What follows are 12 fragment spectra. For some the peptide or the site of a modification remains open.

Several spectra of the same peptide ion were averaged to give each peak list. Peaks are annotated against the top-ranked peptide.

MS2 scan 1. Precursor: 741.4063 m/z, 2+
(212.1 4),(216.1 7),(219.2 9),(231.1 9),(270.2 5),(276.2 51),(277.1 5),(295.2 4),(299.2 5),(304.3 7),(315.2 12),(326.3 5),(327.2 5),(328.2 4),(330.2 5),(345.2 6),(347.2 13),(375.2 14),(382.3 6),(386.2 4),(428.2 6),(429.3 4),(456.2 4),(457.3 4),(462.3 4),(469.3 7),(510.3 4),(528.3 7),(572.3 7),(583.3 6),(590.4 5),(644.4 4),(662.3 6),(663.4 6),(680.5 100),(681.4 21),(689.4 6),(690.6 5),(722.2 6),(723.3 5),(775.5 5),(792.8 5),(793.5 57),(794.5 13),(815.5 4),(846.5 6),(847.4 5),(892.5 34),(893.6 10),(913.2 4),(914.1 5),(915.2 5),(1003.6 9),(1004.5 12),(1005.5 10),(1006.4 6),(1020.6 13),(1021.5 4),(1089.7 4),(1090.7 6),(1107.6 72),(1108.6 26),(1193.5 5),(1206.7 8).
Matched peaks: b3 (276.2), a4 (347.2), b4 (375.2), b5 (462.3), b6-H2O (572.3), b6 (590.4), b7 (689.4), y8-H2O (775.5), y8 (793.5), y8+i (794.5), y9 (892.5), y9+i (893.6), y10-NH3 (1003.6), y10 (1020.6), y10+i (1021.5), y11-NH3 (1090.7), y11 (1107.6), y11+i (1108.6), b12 (1193.5), y12 (1206.7)
Interpretation: GAFVSQVL(+6.02)PNSSAAK (confidence 90%)
Elemental formula: C59[13C]6H106N18O21; Bond coverage: 6 of 14; Organism: Escherichia coli; Residues whose order the peaks leave open: G1-F3, L8-S12, A13-K15

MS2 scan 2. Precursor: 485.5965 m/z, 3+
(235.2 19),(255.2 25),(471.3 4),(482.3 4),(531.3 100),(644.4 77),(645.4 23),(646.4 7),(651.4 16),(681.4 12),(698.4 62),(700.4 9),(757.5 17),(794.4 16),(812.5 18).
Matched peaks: b2 (235.2), y2-NH3 (255.2), a4 (471.3), b4-NH3 (482.3), y5 (531.3), y6 (644.4), y6+i (645.4), b6 (698.4), y7 (757.5), b7-NH3 (794.4)
Interpretation: HPYTQALLSATPR (confidence 90%)
Elemental formula: C65H103N19O19; Bond coverage: 4 of 12; Organism: Escherichia coli; Residues whose order the peaks leave open: H1-P2, Y3-A6, S9-R13

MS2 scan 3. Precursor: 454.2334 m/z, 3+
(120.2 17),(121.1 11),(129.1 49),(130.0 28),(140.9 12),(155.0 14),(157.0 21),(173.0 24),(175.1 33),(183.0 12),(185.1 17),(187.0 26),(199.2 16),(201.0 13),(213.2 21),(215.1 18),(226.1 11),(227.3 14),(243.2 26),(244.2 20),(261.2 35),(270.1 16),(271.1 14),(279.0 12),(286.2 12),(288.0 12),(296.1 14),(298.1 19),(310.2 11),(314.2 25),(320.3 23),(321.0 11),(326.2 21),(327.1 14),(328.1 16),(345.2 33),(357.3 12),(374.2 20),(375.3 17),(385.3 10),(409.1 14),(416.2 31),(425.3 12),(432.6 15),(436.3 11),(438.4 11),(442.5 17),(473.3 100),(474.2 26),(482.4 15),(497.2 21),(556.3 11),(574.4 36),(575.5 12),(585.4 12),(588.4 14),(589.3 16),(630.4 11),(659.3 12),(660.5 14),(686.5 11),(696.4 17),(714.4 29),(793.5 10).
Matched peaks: y1 (175.1), b2-H2O (183.0), b2 (201.0), a3 (286.2), b3-H2O (296.1), b3 (314.2), y3 (345.2), y4 (416.2), y5 (473.3), y5+i (474.2), y6 (574.4), y6+i (575.5)
Interpretation: EALEWGTTGAGLR (confidence 99%)
Elemental formula: C59H93N17O20; Bond coverage: 7 of 12; Organism: Escherichia coli; Residues whose order the peaks leave open: E1-A2, E4-T7, G11-L12

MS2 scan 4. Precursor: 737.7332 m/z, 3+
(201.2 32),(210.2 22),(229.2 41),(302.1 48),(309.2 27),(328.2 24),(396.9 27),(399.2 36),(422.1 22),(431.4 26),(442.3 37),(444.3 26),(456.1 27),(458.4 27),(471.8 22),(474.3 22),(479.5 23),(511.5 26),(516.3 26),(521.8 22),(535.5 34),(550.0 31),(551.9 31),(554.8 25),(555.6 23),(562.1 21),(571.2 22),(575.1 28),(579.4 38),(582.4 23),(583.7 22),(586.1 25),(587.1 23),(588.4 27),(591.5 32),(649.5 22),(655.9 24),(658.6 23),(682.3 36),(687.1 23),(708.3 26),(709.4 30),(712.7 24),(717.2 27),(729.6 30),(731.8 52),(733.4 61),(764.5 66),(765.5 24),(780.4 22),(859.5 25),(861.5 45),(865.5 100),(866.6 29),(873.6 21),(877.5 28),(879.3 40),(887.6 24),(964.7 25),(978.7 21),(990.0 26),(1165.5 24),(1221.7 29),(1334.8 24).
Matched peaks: a2 (201.2), b2 (229.2), y5 (535.5), parent-H2O^3 (731.8), y8 (764.5), y8+i (765.5), b8-H2O (859.5), y9 (865.5), y9+i (866.6), b8 (877.5), y10 (964.7), y13 (1221.7), y14 (1334.8)
Interpretation: LDESGIVYIGAEVTGGDIL(+6.02)VGK (confidence 90%)
Elemental formula: C92[13C]6H161N23O34; Bond coverage: 7 of 21; Organism: Escherichia coli; Residues whose order the peaks leave open: L1-D2, E3-Y8, G10-E12, G15-D17, I18-K22

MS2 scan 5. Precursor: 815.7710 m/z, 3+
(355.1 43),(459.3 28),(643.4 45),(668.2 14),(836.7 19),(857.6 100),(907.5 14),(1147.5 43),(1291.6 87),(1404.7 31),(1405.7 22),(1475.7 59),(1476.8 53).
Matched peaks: y4 (459.3), y6 (643.4), b6 (668.2), b16-H2O^2 (836.7), y8 (857.6), b12 (1291.6), b13 (1404.7), b13+i (1405.7), b14 (1475.7), b14+i (1476.8)
Interpretation: Q(-17.03)INDTLGHQEGDLAITLLAQAIK (confidence 90%)
Elemental formula: C107H177N29O36; Bond coverage: 7 of 22; Organism: Escherichia coli; Residues whose order the peaks leave open: Q1-L6, G7-D12, T16-L17, L18-A19, Q20-K23

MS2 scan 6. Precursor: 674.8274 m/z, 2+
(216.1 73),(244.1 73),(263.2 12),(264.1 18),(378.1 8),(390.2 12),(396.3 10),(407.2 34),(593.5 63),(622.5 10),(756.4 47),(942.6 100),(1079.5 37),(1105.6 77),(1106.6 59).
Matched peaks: a2 (216.1), b2 (244.1), b3-NH3 (390.2), b3 (407.2), y6 (593.5), y7 or b6 (756.4), y9 (942.6), y10 (1105.6), y10+i (1106.6)
Interpretation: NEYGEYGL(+6.02)AAQK (confidence 90%)
Elemental formula: C53[13C]6H87N15O21; Bond coverage: 3 of 11; Organism: Escherichia coli; Residues whose order the peaks leave open: N1-E2, G4-Y6, G7-K12

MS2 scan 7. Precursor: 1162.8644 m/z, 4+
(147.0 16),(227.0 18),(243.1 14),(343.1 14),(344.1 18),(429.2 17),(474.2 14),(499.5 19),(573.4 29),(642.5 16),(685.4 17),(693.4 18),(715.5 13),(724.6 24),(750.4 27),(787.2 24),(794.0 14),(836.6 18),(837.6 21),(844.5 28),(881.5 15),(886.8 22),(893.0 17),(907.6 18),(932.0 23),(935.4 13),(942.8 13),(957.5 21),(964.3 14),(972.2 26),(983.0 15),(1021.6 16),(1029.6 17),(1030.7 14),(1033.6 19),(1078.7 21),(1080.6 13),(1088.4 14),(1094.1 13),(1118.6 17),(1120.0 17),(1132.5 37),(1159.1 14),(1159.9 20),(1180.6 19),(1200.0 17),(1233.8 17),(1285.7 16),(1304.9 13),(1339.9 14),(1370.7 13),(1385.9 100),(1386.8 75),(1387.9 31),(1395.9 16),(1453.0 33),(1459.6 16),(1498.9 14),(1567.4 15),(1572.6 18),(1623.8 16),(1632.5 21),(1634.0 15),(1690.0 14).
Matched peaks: y1 (147.0), b3 (343.1), y4 (474.2), y5 (573.4), y13^2 (693.4), b8-H2O or b17^2 (836.6), y8 (844.5), y9 (957.5), y11 (1159.9), y13 (1385.9), y13+i (1386.8), b15 (1459.6), y14 (1498.9), b16 (1572.6), b31^2 (1632.5)
Interpretation: QVDVGNQISSGDTTGIVVITQTHPIDLLFTLPESDIATVVQAQK (confidence 90%)
Elemental formula: C204H335N53O70; Bond coverage: 11 of 43; Residues whose order the peaks leave open: Q1-D3, V4-G15, V17-T30, P32-E33, S34-D35, A37-V39, Q41-Q43

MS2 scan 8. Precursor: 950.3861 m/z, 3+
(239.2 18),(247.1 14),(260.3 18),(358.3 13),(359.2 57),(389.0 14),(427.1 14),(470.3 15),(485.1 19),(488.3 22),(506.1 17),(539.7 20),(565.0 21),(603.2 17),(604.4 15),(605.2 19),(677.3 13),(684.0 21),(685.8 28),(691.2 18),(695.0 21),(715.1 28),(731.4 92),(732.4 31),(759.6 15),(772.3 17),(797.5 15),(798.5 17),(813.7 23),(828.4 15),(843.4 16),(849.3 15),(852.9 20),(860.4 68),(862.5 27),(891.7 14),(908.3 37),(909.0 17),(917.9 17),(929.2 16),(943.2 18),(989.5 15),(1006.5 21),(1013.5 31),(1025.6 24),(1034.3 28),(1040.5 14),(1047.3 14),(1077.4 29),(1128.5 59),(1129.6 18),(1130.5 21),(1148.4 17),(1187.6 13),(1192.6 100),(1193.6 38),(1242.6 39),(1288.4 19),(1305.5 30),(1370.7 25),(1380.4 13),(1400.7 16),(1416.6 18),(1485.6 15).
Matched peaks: y3 (359.2), b3-NH3 (389.0), y4-H2O (470.3), y4 (488.3), y5 (603.2), y6 (731.4), y6+i (732.4), b8 (908.3), y8 (1006.5), y9 (1077.4), y10 (1192.6), y10+i (1193.6), y11 (1305.5)
Interpretation: NQYDSGDQYNDDEIDAM(+15.99)QQDELAR (confidence 90%)
Elemental formula: C114H169N33O51S; Bond coverage: 9 of 23; Organism: Escherichia coli; Residues whose order the peaks leave open: N1-Q8, Y9-E13, M17-Q18, L22-R24

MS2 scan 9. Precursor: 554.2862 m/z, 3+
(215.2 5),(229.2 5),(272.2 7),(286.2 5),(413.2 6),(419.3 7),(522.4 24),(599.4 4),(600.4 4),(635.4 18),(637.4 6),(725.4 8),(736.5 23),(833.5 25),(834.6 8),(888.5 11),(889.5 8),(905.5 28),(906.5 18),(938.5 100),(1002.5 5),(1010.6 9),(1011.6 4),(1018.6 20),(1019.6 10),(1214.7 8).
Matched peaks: a4 (419.3), y6-NH3 (725.4), y7-NH3 (888.5), y7 (905.5), y7+i (906.5), y8 (1018.6), y8+i (1019.6), y10 (1214.7)
Interpretation: GQNFPVLYNQLPDR (confidence 60%); else something else (confidence 40%)

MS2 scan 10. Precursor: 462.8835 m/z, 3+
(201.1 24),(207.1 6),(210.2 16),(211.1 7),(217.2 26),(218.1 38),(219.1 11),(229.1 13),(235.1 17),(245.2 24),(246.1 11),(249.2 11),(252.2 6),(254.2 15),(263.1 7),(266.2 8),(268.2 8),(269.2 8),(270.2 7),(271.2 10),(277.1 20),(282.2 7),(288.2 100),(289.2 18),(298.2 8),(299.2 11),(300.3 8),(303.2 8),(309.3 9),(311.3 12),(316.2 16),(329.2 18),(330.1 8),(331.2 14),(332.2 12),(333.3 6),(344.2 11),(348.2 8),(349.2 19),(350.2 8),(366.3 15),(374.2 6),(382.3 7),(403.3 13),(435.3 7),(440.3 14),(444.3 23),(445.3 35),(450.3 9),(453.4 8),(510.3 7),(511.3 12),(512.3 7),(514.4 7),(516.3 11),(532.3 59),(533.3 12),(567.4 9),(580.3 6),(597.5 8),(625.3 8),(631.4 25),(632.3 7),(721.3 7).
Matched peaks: a2 (249.2), y2-NH3 (271.2), b2 (277.1), y2 (288.2), y5^2 (316.2), y3 (403.3), b4 (511.3), y4-H2O (514.4), y4 (532.3), y4+i (533.3), b5 (625.3), y5 (631.4), y5+i (632.3)
Interpretation: FEYANMVEDIR (confidence 99%)
Elemental formula: C61H91N15O20S; Bond coverage: 7 of 10; Organism: Escherichia coli; Residues whose order the peaks leave open: F1-E2, Y3-A4, I10-R11

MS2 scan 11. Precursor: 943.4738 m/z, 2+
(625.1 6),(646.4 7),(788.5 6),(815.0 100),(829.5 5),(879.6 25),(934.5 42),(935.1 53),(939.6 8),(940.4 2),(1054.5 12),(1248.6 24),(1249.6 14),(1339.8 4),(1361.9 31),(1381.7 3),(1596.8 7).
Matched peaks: y11^2 (625.1), y15^2 (815.0), parent-H2O^2 (934.5), y8 (939.6), y8+i (940.4), y9 (1054.5), y11 (1248.6), y11+i (1249.6), y12 (1361.9), b13 (1381.7), b15 (1596.8)
Interpretation: EKPAVLGHDEAAYSKN(+0.98)R (confidence 90%)
Elemental formula: C81H128N24O28; Bond coverage: 7 of 16; Organism: Escherichia coli; Residues whose order the peaks leave open: E1-K2, P3-V5, G7-H8, E10-Y13, S14-K15, N16-R17

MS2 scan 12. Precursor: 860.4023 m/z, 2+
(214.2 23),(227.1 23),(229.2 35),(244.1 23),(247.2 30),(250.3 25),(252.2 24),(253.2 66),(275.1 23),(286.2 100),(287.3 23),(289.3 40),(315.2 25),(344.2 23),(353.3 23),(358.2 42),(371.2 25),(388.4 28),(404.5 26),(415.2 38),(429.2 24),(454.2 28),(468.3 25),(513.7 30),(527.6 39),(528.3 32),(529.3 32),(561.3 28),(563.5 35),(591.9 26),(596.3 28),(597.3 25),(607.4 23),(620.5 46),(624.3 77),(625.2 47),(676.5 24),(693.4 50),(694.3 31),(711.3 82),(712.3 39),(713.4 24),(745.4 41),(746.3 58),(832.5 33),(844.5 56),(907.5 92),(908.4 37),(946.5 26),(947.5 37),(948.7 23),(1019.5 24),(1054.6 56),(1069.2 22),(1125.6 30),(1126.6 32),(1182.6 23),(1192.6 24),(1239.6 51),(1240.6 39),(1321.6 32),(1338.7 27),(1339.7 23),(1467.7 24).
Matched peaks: b2 (252.2), y2 (253.2), b9^2 (454.2), b4 (468.3), b11^2 (563.5), b12^2 (591.9), a6 (596.3), b6-NH3 (607.4), b13^2 (620.5), b6 (624.3), b7-H2O (693.4), b7 (711.3), b7+i (712.3), b9 (907.5), b9+i (908.4), b10 (1054.6), b11 (1125.6), b12 (1182.6), b13 (1239.6), b13+i (1240.6), b14-NH3 (1321.6), b14 (1338.7), b14+i (1339.7), b15 (1467.7)
Interpretation: NHDTGVSPVFAGGVEYA (confidence 99%)
Elemental formula: C76H110N20O26; Bond coverage: 11 of 16; Organism: Escherichia coli; Residues whose order the peaks leave open: N1-H2, D3-T4, G5-V6, P8-V9, Y16-A17

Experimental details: The sample was sourced from Escherichia coli. Fragmentation type: HCD. Low-resolution MS/MS; allow 0.5 m/z on fragment masses.